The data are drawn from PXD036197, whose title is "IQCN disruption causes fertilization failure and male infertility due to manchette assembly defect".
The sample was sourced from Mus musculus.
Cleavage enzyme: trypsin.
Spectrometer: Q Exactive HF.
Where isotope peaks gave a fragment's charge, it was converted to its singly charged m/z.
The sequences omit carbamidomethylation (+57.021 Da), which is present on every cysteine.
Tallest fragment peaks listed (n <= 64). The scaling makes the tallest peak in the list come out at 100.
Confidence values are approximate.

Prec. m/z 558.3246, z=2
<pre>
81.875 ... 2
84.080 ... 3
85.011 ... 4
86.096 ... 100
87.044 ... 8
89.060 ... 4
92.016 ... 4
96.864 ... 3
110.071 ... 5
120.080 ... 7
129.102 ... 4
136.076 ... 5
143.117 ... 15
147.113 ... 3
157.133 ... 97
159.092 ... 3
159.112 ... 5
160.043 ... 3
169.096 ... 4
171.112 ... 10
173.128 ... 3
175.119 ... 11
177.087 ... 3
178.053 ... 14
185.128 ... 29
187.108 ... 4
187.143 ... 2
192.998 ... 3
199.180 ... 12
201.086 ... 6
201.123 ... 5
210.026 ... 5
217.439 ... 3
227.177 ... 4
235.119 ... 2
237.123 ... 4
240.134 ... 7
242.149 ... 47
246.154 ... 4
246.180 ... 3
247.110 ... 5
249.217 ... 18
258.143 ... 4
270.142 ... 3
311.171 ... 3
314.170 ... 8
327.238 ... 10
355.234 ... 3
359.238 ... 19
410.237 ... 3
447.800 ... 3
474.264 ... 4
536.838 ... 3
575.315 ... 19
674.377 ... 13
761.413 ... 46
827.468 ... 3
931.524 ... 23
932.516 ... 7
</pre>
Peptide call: AIGLSVTDLAR
Confidence in the match: confident
Mods: none | Formula: C48H86N14O16 | Error: +0.0 ppm | Explained intensity: 73% | Cleavages seen: 9 of 10 | Neutral mass: 1114.635 Da | Termini: one end was not made by the enzyme | Residues whose order the peaks leave open: A1-I2
Identified fragments: imm(L/I) (86.096) | int(IG-CO) (143.117) | a2 (157.133) | int(SV-CO) (159.112) | int(SV-H2O) (169.096) | int(IG) (171.112) | int(LS-CO) (173.128) | y1 (175.119) | b2 (185.128) | int(SV) (187.108) | int(LS) (201.123) | int(GLS-H2O) (240.134) | b3 (242.149) | y2 (246.154) | int(GLS) (258.143) | a4 (327.238) | b4 (355.234) | y3 (359.238) | y4 (474.264) | y5 (575.315) | y6 (674.377) | y7 (761.413) | y9 (931.524)